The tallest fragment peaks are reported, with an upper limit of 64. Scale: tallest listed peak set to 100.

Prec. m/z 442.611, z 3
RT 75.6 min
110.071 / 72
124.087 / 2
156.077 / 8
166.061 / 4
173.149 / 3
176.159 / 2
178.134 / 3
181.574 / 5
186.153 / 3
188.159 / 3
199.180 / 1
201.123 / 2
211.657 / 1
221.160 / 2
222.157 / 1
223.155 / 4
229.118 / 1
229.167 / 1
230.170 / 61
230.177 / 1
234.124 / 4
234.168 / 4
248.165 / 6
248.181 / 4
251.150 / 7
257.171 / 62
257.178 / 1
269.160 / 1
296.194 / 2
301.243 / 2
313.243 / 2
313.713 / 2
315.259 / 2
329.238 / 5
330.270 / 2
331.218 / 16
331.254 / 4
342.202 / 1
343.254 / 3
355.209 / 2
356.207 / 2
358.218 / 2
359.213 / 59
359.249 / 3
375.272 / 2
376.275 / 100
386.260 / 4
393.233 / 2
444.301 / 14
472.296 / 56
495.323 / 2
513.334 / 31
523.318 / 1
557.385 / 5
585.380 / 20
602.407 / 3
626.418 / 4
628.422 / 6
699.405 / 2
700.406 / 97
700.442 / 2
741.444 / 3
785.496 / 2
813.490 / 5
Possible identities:
* [TMT6plex]-ELLDLHK[TMT6plex] | very strong
Theoretical neutral mass: 1324.8120 Da
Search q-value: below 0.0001
Protein: Sister chromatid cohesion protein PDS5 homolog A (Pds5a, Q6A026)
Position in protein: 517-523
Taxon: Mus musculus
Stretches of unproven order: none
Ion assignments: 110.071 -> imm(H), 201.123 -> int(LD-CO), 223.155 -> int(LH-CO), 229.118 -> int(LD), 230.170 -> cleaved tag, 251.150 -> int(LH), 257.171 -> y2 2+, 313.713 -> y3 2+, 331.218 -> a1, 342.202 -> int(LLD), 359.213 -> b1, 359.249 -> y1-NH3, 376.275 -> y1, 444.301 -> a2, 472.296 -> b2, 495.323 -> y2-H2O, 513.334 -> y2, 557.385 -> a3, 585.380 -> b3, 626.418 -> y3, 700.406 -> b4, 741.444 -> y4, 785.496 -> a5, 813.490 -> b5

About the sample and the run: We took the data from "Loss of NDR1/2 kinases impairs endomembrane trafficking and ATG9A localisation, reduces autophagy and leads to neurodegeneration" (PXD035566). The sample was taken from Mus musculus. Conditions of this sample: strain: C57BL/6J background; material: hippocampus; time: postnatal day 20; extract: total proteome (phospho-enrichment flow-through), high-pH reversed-phase fraction; tmt mix: 5 control and 5 Ndr1/2 double knockout hippocampi; fraction: high-pH fraction 4. Enzymatic digestion was performed using trypsin. Spectra were recorded on Orbitrap Eclipse using HCD fragmentation.